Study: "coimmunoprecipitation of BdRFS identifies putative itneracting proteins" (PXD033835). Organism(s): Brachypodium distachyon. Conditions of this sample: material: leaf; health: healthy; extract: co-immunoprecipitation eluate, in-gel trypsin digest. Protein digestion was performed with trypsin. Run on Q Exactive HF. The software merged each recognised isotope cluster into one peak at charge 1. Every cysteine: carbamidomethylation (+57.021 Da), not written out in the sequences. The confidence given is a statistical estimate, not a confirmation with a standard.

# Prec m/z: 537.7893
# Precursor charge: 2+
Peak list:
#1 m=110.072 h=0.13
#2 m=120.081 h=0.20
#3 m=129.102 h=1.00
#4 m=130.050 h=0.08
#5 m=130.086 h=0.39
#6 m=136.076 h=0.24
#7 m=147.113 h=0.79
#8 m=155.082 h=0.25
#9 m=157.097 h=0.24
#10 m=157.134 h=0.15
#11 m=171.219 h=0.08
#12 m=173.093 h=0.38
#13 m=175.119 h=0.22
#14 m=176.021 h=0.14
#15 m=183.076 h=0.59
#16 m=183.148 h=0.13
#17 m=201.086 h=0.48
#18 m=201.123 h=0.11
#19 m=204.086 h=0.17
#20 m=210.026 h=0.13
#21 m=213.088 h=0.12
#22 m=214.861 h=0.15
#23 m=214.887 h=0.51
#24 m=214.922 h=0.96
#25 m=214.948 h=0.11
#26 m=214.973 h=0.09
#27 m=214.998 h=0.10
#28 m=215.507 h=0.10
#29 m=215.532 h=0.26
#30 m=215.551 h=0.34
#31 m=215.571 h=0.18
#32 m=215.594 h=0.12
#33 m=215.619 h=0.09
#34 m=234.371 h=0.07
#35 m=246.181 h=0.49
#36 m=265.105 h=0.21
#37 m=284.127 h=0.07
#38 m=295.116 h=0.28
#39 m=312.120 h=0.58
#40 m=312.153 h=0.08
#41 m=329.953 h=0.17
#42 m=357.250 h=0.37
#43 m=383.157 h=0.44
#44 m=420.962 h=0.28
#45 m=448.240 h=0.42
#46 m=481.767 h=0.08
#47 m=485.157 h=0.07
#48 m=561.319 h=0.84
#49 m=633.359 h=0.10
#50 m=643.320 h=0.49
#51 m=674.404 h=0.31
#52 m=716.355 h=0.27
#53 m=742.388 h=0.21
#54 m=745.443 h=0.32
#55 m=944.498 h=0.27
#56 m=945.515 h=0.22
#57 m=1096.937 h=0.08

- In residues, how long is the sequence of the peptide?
  It contains 10 residues.

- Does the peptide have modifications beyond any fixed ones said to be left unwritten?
  No modifications to list.

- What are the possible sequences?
  EAEAIISDVK
Certainty: 0.99

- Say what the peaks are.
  {"129.102": "y1-18", "130.086": "y1-17", "147.113": "y1", "173.093": "a2", "183.076": "b2-18", "201.086": "b2", "246.181": "y2", "312.120": "b3-18", "383.157": "b4-18", "448.240": "y4", "561.319": "y5", "674.404": "y6", "745.443": "y7", "945.515": "y9"}

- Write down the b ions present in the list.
  b2.

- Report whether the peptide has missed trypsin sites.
  It has none.

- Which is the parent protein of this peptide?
  Chloroplast inner envelope protein (LOC104583675, A0A2K2D022), residues 603 to 612.